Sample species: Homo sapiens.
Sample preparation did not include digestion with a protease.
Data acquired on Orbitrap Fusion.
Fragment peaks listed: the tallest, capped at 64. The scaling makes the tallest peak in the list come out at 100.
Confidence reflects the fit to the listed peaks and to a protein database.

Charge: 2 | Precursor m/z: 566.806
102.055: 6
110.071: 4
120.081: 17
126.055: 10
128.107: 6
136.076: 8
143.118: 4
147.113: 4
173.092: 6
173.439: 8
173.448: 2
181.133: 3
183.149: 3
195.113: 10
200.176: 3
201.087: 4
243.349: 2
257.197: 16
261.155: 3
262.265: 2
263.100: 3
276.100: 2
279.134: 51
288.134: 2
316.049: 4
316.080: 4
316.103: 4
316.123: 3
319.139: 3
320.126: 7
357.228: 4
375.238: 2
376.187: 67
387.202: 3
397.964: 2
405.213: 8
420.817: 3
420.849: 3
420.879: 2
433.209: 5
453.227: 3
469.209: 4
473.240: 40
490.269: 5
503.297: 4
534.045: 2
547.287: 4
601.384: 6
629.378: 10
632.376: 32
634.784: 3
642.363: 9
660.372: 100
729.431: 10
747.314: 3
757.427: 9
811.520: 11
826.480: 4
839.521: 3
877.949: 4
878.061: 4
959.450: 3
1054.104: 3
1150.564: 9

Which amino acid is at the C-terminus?
Tyrosine (Y)

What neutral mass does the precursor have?
Computed: 1131.597 Da. Method: (m/z − 1.00728) × 2.

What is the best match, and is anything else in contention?
KVFDGIPPPY (prob. 0.99)

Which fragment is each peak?
- 120.081: imm. F
- 136.076: imm. Y
- 195.113: internal PP
- 200.176: a2
- 263.100: internal FD
- 279.134: y2
- 320.126: internal FDG
- 357.228: b3-H2O
- 375.238: b3
- 376.187: y3
- 433.209: internal FDGI
- 473.240: y4
- 490.269: b4
- 547.287: b5
- 632.376: a6
- 642.363: b6-H2O
- 660.372: b6
- 729.431: a7
- 757.427: b7

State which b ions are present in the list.
b3, b4, b5, b6 and b7.

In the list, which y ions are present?
y2, y3 and y4.

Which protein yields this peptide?
Large ribosomal subunit protein uL13 (RPL13A, P40429), residues 103 to 112; it is shared, with other genes numbering 1.

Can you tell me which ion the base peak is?
The peak at m/z 660.372 is the ion b6, which here means the first 6 residues (KVFDGI), charge 1+.